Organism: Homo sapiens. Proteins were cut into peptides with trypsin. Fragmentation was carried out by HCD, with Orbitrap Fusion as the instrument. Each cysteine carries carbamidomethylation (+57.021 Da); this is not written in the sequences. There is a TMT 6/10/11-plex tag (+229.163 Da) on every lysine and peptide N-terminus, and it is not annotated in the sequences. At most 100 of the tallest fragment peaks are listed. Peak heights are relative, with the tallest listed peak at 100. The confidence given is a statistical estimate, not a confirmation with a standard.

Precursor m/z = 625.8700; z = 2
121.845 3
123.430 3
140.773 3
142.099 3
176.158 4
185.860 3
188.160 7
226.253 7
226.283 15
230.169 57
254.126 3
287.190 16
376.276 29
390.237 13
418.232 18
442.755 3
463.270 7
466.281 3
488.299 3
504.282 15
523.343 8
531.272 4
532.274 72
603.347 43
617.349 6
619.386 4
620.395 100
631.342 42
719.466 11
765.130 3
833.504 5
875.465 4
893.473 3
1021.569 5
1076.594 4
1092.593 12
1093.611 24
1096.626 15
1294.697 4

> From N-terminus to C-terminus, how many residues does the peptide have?
Number of residues: 7.

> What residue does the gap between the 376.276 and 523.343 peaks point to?
The gap comes to 147.067. The residue that fits is phenylalanine (F), residue mass 147.068.

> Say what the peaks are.
620.395 y3; 532.274 b3; 230.169 cleaved tag; 603.347 a4; 631.342 b4; 376.276 y1; 418.232 b2; 287.190 b1; 504.282 a3; 390.237 a2; 719.466 y4; 523.343 y2; 617.349 precursor-NH3++; 833.504 y5; 875.465 b6

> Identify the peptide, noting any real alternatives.
GMNVPFK
Est. probability: 99%
Next best: none

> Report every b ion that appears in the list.
b1, b2, b3, b4 and b6.

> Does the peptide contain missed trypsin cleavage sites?
None present.